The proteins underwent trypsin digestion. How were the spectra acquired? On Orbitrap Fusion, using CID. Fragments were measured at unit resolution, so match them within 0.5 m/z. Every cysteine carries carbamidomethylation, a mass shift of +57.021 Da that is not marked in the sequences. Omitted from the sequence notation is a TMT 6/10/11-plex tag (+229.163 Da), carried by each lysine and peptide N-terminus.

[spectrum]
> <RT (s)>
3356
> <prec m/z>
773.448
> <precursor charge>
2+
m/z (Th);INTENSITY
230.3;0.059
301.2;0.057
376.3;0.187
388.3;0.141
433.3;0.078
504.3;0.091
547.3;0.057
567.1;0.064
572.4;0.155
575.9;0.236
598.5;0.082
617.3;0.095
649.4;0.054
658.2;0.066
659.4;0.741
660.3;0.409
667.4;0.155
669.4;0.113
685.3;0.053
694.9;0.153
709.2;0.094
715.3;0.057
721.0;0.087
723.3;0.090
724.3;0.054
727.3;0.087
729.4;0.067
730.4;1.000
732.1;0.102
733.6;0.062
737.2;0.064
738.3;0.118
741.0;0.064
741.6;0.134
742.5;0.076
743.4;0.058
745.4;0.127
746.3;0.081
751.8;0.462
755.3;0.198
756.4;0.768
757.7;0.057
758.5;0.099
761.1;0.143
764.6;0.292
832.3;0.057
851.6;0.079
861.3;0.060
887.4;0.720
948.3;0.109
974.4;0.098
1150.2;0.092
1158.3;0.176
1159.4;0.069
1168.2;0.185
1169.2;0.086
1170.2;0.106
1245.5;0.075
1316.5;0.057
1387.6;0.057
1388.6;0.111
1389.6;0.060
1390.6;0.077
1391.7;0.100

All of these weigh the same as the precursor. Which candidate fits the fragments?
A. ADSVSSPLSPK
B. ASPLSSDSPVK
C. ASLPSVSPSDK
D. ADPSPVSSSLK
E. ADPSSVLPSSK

Pick B, ASPLSSDSPVK.

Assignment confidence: confident, 99%
Fragment annotation: y4 659.4; b7 887.4; y4 M+1 660.3; precursor-H2O^2+ 764.6; y1 376.3; b5-H2O 667.4; y3 572.4; b2 388.3; y7 948.3; b8 974.4; b4 598.5; y10 1245.5; y6 861.3; b1 301.2; b5 685.3